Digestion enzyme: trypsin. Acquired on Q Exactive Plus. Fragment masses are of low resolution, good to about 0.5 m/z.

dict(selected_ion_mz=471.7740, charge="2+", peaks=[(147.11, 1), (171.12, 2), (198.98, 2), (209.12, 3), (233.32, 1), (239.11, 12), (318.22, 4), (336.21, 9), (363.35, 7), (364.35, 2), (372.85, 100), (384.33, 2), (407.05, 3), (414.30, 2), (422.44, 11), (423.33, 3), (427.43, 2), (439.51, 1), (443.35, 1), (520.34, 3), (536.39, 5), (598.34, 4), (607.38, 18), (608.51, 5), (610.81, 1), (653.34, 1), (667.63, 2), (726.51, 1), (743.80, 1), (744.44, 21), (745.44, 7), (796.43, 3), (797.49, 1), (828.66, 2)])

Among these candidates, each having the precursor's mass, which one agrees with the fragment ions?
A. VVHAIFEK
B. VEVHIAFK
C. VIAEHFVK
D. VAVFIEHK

Pick A, VVHAIFEK. Matched b and y ions: 13 for A, 4 for B, 3 for C and 4 for D.

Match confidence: 0.99
Annotation: 147.11 y(1)+, 536.39 y(4)+, 607.38 y(5)+, 744.44 y(6)+, 372.85 y(6)++, 422.44 y(7)++, 336.21 b(3)+, 520.34 b(5)+, 796.43 b(7)+, 318.22 b(3)-H2O+, 608.51 y(5)+ iso1, 745.44 y(6)+ iso1, 797.49 b(7)+ iso1